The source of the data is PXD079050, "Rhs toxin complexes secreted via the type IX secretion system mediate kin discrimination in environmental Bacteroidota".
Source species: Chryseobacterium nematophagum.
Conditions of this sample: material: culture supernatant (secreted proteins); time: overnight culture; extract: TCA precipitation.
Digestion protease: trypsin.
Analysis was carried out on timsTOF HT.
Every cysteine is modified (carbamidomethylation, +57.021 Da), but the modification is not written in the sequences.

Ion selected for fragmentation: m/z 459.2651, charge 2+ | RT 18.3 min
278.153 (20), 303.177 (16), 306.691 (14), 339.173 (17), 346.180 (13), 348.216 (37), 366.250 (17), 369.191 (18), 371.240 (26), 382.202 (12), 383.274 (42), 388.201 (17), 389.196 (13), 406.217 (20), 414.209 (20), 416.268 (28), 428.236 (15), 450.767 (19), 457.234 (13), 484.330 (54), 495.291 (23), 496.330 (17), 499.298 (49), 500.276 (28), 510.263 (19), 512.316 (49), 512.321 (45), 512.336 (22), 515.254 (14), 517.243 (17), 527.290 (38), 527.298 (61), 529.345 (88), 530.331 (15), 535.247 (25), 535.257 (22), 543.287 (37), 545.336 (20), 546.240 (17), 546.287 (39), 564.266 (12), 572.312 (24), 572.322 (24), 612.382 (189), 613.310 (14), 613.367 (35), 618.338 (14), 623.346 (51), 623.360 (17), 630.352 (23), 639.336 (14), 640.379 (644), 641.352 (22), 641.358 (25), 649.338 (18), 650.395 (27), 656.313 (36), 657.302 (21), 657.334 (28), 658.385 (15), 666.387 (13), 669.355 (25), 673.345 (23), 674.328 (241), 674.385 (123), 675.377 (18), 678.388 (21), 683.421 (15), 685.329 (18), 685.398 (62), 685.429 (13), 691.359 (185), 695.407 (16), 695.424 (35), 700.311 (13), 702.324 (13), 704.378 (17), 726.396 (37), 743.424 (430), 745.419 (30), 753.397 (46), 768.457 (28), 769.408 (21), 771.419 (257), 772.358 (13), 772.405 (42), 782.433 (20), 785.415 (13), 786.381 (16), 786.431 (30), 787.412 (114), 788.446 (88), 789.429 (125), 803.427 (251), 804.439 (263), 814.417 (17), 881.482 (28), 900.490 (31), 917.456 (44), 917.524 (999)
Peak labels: 278.15 y2+ +MK | 406.22 y3+ +Q | 535.26 y4+ +E | 691.36 y5+ +R | 346.18 y5++ | 804.44 y6+ +I | 383.27 b3+ +LIR | 512.32 b4+ +E | 640.38 b5+ +Q | 771.42 b6+ +M | 388.20 y3-H2O+ | 517.24 y4-H2O+ | 673.35 y5-H2O+ | 674.33 y5-NH3+ | 786.43 y6-H2O+ | 787.41 y6-NH3+ | 366.25 b3-NH3+ | 495.29 b4-NH3+ | 623.35 b5-NH3+ | 753.40 b6-H2O+ | 612.38 a5+ | 743.42 a6+ | 917.52 precursor+ | 414.21 int REQ | 527.30 int IREQ
Ranking:
#1 LIREQMK	secure
Mods: none
Formula: C39H72N12O11S
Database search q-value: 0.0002
Measured neutral mass: 916.516 Da